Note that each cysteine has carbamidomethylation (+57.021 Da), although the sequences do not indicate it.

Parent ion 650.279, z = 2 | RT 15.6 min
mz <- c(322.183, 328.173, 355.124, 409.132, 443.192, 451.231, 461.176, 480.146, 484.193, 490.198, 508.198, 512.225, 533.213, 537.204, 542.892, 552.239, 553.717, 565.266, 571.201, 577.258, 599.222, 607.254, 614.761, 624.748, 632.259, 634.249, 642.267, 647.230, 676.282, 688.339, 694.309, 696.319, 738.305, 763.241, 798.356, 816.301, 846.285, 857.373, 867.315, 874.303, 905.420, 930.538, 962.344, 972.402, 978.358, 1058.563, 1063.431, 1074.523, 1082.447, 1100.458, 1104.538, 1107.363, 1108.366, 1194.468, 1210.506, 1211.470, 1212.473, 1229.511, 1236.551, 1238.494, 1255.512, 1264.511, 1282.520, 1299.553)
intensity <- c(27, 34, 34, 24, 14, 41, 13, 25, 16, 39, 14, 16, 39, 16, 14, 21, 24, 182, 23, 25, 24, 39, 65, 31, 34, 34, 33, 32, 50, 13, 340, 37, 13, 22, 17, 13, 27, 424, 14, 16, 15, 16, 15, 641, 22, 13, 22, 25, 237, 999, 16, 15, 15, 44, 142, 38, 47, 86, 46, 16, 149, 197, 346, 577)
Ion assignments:
322.183 y2 +FR
451.231 y3 +E
565.266 y4 +N
694.309 y5 +E
857.373 y6 +Y
972.402 y7 +D
1100.458 y8 +Q
614.761 y9²⁺ +Q
443.192 b4
978.358 b8
1082.447 y8-H2O
1210.506 y9-H2O
1211.470 y9-NH3
1299.553 parent
1212.473 y9-NH3 isotope
Assignment: AQQDYENEFR, probability 0.99
Chemical formula: C55H78N16O21; Theoretical neutral mass: 1298.5527 Da; Backbone bonds with an ion: 8 of 9; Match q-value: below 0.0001; Organism: Periconia digitata; Neutral mass: 1298.543 Da; Residues the ladder does not order: F9-R10

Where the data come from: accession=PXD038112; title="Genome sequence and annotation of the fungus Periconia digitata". The specimen is from Periconia digitata. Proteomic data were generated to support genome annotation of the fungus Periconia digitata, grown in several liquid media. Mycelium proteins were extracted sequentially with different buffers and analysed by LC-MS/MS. Sample details: strain: Y3 (CNCM I-4278); material: mycelium. Digestion of the proteins employed trypsin. Tandem mass spectra were obtained on timsTOF Pro.